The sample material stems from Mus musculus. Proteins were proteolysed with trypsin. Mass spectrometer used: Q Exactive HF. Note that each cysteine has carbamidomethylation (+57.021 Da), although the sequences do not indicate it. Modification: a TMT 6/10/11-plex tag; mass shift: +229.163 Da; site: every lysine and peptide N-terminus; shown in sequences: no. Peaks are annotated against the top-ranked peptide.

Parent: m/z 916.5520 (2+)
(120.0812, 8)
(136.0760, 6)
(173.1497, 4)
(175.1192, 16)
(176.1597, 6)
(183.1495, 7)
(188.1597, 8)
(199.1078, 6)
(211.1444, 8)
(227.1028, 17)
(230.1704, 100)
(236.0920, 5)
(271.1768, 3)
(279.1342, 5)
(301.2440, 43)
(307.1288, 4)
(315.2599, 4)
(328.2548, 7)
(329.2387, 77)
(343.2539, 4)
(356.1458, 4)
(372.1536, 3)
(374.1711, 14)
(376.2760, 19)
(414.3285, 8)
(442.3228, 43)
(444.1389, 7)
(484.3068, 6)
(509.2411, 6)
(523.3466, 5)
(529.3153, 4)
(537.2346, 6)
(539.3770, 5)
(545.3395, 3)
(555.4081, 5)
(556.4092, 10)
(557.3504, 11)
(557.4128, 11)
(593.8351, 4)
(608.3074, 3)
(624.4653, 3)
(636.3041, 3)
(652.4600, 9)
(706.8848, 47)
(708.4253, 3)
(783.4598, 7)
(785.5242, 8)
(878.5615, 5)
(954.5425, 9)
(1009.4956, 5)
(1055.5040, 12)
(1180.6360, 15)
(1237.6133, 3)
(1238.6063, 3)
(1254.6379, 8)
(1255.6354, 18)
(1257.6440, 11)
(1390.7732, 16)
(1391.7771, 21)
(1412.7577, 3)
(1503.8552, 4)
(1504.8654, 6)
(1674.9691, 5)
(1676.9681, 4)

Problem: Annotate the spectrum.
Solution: 175.1192 is y(1) +R | 545.3395 is y(5) | 954.5425 is y(8) +FYV | 1180.6360 is y(10) +PE | 1390.7732 is y(12) +PI | 1503.8552 is y(13) +L | 329.2387 is b(1) +V | 442.3228 is b(2) +L | 539.3770 is b(3) +P | 652.4600 is b(4) +I | 878.5615 is b(6) +PE | 271.1768 is y(2)-NH3 | 301.2440 is a(1) | 414.3285 is a(2) | 624.4653 is a(4) | 374.1711 is int. PEF | 537.2346 is int. PEFY | 636.3041 is int. PEFYV | 120.0812 is F immonium | 136.0760 is Y immonium | 230.1704 is intact tag | 1391.7771 is y(12)+i | 1504.8654 is y(13)+i

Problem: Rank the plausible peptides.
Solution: VLPIPEFYVGSILR (confident, 99%)